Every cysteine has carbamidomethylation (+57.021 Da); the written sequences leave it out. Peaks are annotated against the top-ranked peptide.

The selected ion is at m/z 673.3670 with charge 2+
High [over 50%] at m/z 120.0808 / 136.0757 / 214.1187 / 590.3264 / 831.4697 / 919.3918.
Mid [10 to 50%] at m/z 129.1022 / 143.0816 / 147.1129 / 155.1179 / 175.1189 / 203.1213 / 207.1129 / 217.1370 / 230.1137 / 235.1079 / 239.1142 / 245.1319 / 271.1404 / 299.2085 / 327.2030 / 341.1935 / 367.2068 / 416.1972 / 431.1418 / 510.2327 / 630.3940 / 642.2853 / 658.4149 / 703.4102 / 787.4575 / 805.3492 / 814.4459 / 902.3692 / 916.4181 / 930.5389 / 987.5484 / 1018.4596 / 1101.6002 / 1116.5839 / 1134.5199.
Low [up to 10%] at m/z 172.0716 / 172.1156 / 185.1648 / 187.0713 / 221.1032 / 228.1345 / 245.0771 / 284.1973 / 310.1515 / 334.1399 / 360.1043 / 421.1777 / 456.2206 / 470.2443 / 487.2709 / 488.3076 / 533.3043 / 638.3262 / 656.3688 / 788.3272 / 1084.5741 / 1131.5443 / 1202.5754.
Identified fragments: 175.12 = y1 +R, 533.30 = y5, 590.33 = y6 +G, 703.41 = y7 +L, 831.47 = y8 +Q, 930.54 = y9 +V, 1101.60 = y11 +NG, 245.13 = b2 +ML, 416.20 = b4 +NG, 814.45 = y8-NH3, 1084.57 = y11-NH3, 217.14 = a2, 228.13 = int. LGG, 271.14 = int. NGV
Peptide: MLNGVQLGGTTVR, secure, 99%
PTMs: none
Error: +0.8 ppm
Share of listed intensity explained: 27%
Neutral mass: 1344.719 Da

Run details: Sample: Arabidopsis thaliana. Conditions of this sample: material: whole seedlings; time: 11 days old. The proteins underwent trypsin digestion. Recorded with HCD fragmentation (instrument: Orbitrap Fusion Lumos).